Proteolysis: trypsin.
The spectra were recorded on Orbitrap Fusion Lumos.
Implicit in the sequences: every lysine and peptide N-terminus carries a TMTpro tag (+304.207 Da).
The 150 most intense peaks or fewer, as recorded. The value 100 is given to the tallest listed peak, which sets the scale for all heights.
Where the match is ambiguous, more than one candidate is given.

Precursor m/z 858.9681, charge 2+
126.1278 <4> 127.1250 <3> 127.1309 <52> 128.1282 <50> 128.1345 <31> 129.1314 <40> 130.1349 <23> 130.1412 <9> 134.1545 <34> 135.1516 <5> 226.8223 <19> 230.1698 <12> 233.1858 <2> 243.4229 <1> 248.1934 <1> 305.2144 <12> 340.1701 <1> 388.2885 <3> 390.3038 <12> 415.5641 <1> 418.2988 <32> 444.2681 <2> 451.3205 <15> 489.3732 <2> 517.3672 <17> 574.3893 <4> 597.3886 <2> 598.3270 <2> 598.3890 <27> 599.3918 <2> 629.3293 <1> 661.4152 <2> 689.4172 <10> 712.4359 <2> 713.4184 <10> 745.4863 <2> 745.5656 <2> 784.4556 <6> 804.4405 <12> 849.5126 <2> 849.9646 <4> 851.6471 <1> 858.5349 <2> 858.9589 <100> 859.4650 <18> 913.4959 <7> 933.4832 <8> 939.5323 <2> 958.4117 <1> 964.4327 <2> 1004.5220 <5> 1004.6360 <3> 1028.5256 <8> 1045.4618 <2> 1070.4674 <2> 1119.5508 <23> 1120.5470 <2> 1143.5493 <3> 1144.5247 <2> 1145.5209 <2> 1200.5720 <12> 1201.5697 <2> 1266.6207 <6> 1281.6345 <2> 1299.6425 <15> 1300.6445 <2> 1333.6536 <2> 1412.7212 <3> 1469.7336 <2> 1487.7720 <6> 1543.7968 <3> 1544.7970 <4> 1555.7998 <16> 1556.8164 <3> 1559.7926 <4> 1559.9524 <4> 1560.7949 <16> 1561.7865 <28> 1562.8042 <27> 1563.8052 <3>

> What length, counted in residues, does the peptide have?
10 residues long.

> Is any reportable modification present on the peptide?
None.

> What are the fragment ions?
y1	451.3205
y2	598.3890
y3	713.4184
y4	784.4556
y5	913.4959
y6	1028.5256
y7	1143.5493
y8	1200.5720
y9	1299.6425
b1	418.2988
b2	517.3672
b3	574.3893
b4	689.4172
b5	804.4405
b6	933.4832
b7	1004.5220
b8	1119.5508
b9	1266.6207
y9-H2O	1281.6345
a1	390.3038
a2	489.3732
parent-H2O++	849.9646
cleaved tag	305.2144
reporter	126.1278
reporter	127.1250
reporter	127.1309
reporter	128.1282
reporter	128.1345
reporter	129.1314
reporter	130.1349
reporter	130.1412
reporter	134.1545
reporter	135.1516
y2 13C	599.3918
b8 13C	1120.5470
y8 13C	1201.5697
y9 13C	1300.6445

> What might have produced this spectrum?
  IVGDDEADFK (very high, 99%)